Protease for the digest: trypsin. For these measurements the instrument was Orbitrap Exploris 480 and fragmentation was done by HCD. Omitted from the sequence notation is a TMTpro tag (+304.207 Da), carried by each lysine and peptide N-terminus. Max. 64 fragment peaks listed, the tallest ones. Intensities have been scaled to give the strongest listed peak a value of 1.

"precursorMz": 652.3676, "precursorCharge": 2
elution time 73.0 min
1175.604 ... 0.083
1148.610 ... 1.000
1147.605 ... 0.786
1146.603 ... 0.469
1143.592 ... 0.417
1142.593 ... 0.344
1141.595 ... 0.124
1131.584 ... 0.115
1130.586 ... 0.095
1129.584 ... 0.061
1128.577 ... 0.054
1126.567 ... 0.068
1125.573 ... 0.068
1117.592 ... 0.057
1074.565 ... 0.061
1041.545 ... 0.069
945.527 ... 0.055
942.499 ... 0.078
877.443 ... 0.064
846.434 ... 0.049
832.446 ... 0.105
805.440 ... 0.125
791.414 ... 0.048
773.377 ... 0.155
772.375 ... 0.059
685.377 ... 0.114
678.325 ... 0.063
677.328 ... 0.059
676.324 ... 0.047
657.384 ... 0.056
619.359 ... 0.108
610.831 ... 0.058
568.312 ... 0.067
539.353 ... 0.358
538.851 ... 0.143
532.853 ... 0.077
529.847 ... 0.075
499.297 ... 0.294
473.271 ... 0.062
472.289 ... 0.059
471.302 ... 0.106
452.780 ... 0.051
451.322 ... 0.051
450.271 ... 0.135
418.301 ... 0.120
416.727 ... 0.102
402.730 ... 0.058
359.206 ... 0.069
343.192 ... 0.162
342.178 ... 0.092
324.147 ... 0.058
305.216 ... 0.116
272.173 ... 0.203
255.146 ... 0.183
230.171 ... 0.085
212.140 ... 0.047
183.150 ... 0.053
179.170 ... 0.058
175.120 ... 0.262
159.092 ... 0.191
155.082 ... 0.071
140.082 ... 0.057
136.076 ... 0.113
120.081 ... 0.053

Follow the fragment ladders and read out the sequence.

The 2+ precursor at m/z 652.3676 corresponds to a neutral mass of 1302.721 Da.

Starting from water plus a proton (19.018), the y series reads from the C-terminus:
y1 175.120: +156.102 = R
y2 272.173: +97.053 = P
y3 359.206: +87.033 = S
y4 472.289: +113.083 = L/I
y5 619.359: +147.070 = F
y6 805.440: +186.081 = W
y7 942.499: +137.059 = H
MH+ - last y ion: 361.23 = G with the terminal +304.21

In the b series, reading runs from the N-terminus and begins at a proton (1.007):
b2 499.297: +498.290 = maybe G + H, after taking off the terminal +304.21; order not shown
b3 685.377: +186.080 = W
b4 832.446: +147.069 = F
b5 945.527: +113.081 = L/I
Last b ion to whole peptide (MH+, less water): 340.19 = an unassigned stretch

Matched peptide: GHWFLSPR. Calculated mass: 1302.716 Da. Note that the steps do not separate L from I.

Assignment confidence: secure
What each peak is:
b2	499.30
y1	175.12
y2	272.17
immonium W	159.09
y2-17	255.15
y6	805.44
cleaved tag	305.22
b3	685.38
y5	619.36
a2	471.30
b4	832.45
b4^2+	416.73
y3-17	342.18
y7	942.50
y3	359.21
b5^2+	473.27
y4	472.29
a3	657.38
b5	945.53
immonium F	120.08